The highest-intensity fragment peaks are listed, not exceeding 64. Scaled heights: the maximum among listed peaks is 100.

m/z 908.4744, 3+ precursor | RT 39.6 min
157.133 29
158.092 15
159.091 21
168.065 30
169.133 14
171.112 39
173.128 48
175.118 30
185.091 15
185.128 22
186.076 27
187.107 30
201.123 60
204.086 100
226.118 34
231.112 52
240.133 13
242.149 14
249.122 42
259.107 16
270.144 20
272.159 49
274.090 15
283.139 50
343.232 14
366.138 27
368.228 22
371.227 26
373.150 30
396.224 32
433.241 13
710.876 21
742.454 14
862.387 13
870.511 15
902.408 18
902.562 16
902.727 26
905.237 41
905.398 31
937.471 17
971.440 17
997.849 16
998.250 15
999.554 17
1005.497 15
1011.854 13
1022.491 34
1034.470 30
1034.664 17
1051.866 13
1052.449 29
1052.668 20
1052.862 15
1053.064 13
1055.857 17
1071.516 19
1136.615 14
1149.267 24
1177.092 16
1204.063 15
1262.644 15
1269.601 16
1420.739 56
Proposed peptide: SLAVVLMHSYTWAQHEQQVGVLAR
Confidence in the match: 0.90
Modified residues: none
Formula: C122H191N35O34S
Precursor mass error: +0.0 ppm
Share of listed intensity explained: 22%
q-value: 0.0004
Precursor neutral mass: 2722.401 Da
Residues the ladder does not order: S1-L2, V5-M7, H8-Q14, Q18-A23
Ions assigned: y1 = 175.118; y7 = 742.454; y8 = 870.511; y9 = 999.554; y10 = 1136.615; y17²⁺ = 1005.497; y20²⁺ = 1177.092; b2 = 201.123; b3 = 272.159; b4 = 371.227; y1-NH3 = 158.092; a2 = 173.128; a4 = 343.232; imm(W) = 159.091

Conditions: Digestion protease: trypsin. Peptide fragmentation: HCD.